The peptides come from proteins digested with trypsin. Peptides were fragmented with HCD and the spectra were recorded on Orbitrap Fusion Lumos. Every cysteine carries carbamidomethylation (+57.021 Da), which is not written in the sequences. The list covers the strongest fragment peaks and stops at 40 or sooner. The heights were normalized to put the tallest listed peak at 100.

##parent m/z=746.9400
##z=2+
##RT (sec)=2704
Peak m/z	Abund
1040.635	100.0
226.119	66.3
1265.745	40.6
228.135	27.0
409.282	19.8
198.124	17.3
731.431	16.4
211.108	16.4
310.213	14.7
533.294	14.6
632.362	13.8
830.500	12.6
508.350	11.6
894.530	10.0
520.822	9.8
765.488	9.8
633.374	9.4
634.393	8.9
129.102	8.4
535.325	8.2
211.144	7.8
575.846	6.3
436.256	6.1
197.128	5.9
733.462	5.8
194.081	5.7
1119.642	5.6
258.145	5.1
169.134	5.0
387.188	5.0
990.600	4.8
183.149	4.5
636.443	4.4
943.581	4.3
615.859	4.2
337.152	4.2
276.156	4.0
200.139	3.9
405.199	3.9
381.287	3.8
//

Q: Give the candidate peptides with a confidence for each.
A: {"VQPQPLVVVKEEK": "very strong, 99%"}

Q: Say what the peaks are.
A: 129.102 (y1-H2O), 183.149 (int. PL-CO), 198.124 (int. QP-CO), 200.139 (a2), 211.108 (b2-NH3), 211.144 (int. PL), 226.119 (int. QP), 228.135 (b2), 258.145 (y2-H2O), 276.156 (y2), 310.213 (int. PLV), 387.188 (y3-H2O), 405.199 (y3), 409.282 (int. PLVV), 436.256 (int. PQPL), 508.350 (int. PLVVV), 520.822 (y9(2+)), 533.294 (y4), 535.325 (int. PQPLV), 575.846 (y10-H2O(2+)), 632.362 (y5), 633.374 (y11(2+)), 634.393 (int. PQPLVV), 636.443 (int. PLVVVK), 731.431 (y6), 830.500 (y7), 943.581 (y8), 1040.635 (y9), 1265.745 (y11)

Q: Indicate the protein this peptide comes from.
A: Bromodomain-containing protein 4 (BRD4, O60885), residues 1102 to 1114.

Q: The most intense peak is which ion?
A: m/z 1040.635 is y9: the last 9 residues (PLVVVKEEK), charge 1+.

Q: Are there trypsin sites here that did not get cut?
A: The missed-cleavage count is 1, with no cut after K10.